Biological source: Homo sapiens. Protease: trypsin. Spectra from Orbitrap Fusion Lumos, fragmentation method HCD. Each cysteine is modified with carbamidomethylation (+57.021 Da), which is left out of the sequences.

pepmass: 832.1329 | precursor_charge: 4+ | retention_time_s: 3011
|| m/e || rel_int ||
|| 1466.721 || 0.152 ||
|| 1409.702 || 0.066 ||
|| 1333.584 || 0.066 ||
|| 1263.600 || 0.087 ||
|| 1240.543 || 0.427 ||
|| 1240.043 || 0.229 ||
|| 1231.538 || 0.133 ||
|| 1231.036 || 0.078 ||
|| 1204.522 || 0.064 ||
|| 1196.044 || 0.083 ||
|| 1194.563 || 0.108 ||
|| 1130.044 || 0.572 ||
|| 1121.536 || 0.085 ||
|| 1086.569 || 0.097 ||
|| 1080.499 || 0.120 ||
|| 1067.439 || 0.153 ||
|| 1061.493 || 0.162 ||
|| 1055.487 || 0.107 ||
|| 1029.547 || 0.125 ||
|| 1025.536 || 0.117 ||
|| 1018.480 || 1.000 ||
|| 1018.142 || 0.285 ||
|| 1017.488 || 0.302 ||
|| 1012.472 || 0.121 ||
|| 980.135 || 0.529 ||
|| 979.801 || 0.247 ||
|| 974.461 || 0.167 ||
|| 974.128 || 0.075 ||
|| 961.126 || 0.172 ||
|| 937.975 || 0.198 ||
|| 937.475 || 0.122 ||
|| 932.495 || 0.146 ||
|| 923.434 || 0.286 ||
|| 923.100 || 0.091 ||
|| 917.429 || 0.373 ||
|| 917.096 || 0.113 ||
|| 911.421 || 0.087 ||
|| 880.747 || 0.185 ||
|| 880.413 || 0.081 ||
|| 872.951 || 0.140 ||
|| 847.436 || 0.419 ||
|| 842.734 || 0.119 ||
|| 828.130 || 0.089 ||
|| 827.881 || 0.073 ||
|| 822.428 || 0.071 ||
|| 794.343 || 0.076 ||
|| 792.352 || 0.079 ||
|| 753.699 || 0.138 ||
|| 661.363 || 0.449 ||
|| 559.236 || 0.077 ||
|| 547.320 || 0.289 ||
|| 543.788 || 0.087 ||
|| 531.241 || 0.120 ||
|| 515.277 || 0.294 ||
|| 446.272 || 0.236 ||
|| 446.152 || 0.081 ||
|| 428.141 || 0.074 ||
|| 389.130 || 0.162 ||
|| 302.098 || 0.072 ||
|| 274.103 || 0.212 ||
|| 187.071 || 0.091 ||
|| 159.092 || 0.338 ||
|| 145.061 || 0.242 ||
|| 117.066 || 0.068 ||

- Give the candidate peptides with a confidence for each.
  SGEDGIQNHEPQCETIRPEETAWNTGTLR (confident, 99%)

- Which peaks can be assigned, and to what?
  a2 117.066, b2 145.061, imm W 159.092, int GE 187.071, b3 274.103, int GED 302.098, b4 389.130, b5-H2O 428.141, b5 446.152, y4 446.272, a6 531.241, y5 547.320, b6 559.236, y6 661.363, y19+++ 753.699, y14++ 822.428, prec-NH3++++ 827.881, prec-NH3++++ isotope 828.130, y7 847.436, y15++ 872.951, y22+++ 880.413, y22+++ isotope 880.747, y23+++ 923.100, y23+++ isotope 923.434, y16++ 937.475, y16++ isotope 937.975, y25+++ 979.801, y25+++ isotope 980.135, y17++ 1017.488, y26+++ 1018.142, y26+++ isotope 1018.480, b10 1067.439, y19-NH3++ 1121.536, y19++ 1130.044, y20++ 1194.563, b21++ 1204.522, b22-H2O++ 1231.036, b22-NH3++ 1231.538, b22++ 1240.043, b22++ isotope 1240.543